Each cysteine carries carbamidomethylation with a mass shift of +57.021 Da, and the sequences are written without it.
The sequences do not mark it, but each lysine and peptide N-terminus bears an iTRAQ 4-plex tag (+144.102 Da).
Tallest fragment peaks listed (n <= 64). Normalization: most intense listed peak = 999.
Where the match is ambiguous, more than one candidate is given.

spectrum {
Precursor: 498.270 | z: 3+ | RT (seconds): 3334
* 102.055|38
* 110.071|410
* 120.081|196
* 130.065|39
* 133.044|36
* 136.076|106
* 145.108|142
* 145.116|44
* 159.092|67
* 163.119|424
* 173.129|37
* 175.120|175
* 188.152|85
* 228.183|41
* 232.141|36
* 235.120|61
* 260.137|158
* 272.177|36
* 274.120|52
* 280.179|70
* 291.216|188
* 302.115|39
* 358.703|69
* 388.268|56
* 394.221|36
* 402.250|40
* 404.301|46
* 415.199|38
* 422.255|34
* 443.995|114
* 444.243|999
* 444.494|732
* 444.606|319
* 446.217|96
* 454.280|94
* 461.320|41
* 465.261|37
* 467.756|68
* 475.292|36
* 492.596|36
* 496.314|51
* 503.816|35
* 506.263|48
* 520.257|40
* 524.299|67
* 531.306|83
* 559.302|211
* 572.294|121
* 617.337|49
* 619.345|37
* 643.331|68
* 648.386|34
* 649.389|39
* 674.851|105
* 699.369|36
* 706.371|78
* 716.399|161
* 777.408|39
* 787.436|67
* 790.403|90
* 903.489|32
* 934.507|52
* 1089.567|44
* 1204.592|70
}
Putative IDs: {"WDLFREDLVR": "probable, 85%"}
Molecular formula: C66[13C]3H105N18[15N]O18 | Monoisotopic mass: 1491.7956 Da | Share of listed intensity explained: 20% | Backbone bonds with an ion: 4 of 9 | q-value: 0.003 | Source protein: Protein O-glucosyltransferase 1 (POGLUT1, Q8NBL1) | Protein's organism: Homo sapiens | Order not shown by the fragments: W1-D2, R5-V9
Annotated peaks:
  102.055 Imm-E
  120.081 Imm-F
  145.108 cleaved tag
  159.092 Imm-W
  175.120 y1
  394.221 y6²⁺
  446.217 b2
  467.756 y7²⁺
  492.596 precursor-NH3³⁺
  524.299 y8²⁺
  531.306 a3
  559.302 b3
  706.371 b4
  787.436 y6
  934.507 y7

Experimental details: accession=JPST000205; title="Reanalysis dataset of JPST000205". The sample was obtained from Homo sapiens. Conditions of this sample: strain: HCT116; material: cells; health: colorectal cancer; itraq mix: metastatic clone (116, 117) vs non-metastatic parent clone (114, 115). The protease here was trypsin. Instrument for these spectra: LTQ Orbitrap Velos.